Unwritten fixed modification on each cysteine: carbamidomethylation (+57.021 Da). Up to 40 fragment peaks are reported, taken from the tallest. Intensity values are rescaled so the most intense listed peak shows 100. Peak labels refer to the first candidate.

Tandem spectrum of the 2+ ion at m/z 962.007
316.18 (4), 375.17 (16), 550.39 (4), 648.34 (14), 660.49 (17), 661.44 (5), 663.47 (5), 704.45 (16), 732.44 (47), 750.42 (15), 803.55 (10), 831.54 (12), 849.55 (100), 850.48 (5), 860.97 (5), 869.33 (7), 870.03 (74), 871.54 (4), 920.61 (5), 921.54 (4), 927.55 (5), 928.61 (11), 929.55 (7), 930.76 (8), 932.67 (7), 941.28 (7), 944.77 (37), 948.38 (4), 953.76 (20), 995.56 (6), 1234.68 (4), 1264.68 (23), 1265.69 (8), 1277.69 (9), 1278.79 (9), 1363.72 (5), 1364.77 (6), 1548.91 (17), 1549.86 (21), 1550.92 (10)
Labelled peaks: 375.17 = y3 +LSR, 660.49 = y6 +GLD, 871.54 = y8 +PN, 928.61 = y9 +G, 648.34 = y12++ +PLR, 995.56 = b8, 1548.91 = b14, 831.54 = b15++ +L, 1277.69 = y12-NH3, 661.44 = y6 13C, 929.55 = y9 13C
First choice: APW(+31.99)LEPLRGPNGLDLSR
Match confidence: 35%

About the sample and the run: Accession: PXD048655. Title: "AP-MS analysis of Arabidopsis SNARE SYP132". The sample was obtained from Arabidopsis thaliana. The study identifies proteins that associate with the Arabidopsis plasma membrane SNARE SYP132. GFP-SYP132 and the control GPI-GFP were immunoprecipitated with GFP-trap from purified plasma membrane fractions, and the co-purified proteins were identified by LC-MS/MS. The sample: material: plasma membrane fraction, GFP-trap co-immunoprecipitate. Proteins were subjected to digestion with trypsin. Fragmentation by CID; spectra measured on LTQ Orbitrap Elite. Fragments were measured at unit resolution, so match them within 0.5 m/z.